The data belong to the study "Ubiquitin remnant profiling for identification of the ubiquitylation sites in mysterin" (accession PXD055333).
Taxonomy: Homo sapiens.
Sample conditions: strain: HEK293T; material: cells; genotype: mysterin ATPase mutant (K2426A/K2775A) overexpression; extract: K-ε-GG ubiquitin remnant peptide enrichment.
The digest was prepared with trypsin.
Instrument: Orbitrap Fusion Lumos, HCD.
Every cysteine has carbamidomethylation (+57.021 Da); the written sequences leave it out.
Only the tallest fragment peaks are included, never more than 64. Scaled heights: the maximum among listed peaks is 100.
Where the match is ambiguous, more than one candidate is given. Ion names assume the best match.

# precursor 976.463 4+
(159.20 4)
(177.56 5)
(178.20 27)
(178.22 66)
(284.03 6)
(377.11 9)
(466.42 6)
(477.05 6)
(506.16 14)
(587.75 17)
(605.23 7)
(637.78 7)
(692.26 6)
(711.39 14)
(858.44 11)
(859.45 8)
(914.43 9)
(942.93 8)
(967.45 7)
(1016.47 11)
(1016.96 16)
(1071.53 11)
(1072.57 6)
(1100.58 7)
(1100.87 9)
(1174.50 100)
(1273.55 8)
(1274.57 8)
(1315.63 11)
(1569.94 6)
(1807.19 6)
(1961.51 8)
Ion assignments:
1174.50: y11
587.75: y11 2+
1273.55: y12
914.43: y16 2+
942.93: y17 2+
1016.47: y18 2+
377.11: b3
506.16: b4
605.23: b5
692.26: b6
1274.57: b11
1315.63: b21 2+
Sequence: CSEEVSPMQLIK(gg)QNIFGPSQK(gg)VPGGEQEDAESR
Confidence: 35%
Not ruled out: another sequence or form (confidence 65%)